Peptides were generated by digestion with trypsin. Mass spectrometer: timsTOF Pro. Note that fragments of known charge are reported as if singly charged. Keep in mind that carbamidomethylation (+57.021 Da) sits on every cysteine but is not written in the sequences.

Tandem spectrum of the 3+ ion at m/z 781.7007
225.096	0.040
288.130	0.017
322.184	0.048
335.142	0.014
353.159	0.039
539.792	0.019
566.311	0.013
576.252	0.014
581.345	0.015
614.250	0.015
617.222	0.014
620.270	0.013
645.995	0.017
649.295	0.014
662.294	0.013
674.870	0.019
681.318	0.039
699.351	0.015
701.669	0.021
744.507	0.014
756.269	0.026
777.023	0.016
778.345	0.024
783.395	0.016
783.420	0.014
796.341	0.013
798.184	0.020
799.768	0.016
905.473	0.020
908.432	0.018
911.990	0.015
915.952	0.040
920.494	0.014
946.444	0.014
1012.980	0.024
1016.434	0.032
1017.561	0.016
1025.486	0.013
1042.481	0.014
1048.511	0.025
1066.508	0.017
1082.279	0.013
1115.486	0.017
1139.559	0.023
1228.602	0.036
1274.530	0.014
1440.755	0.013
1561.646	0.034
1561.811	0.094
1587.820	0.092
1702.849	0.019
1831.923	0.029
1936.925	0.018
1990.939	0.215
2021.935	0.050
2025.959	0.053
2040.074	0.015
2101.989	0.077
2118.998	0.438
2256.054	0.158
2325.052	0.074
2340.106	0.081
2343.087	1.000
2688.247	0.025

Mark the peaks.
322.18  y2 +FR
681.32  y5 +ETE
796.34  y6 +D
1228.60  y9 +YLR
1440.76  y11 +IV
1587.82  y12 +F
1702.85  y13 +D
915.95  y14 2+ +Q
1990.94  y15 +C
2119.00  y16 +Q
2256.05  y17 +H
225.10  b2 +SH
353.16  b3 +Q
756.27  b6 +CQD
1016.43  b8 +FI
1115.49  b9 +V
2021.94  b16
778.35  y6-H2O
1048.51  y8-NH3
2101.99  y16-NH3
335.14  b3-H2O
2343.09  precursor

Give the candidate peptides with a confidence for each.
SHQCQDFIVYLRDETEFR (99%)

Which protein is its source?
Integrin alpha-8 (ITGA8, P53708), residues 577 to 594.

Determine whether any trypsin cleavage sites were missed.
1 missed: after R12.

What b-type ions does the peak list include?
b2, b3, b6, b8, b9 and b16.

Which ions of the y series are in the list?
y2, y5, y6, y9, y11, y12, y13, y14, y15, y16 and y17.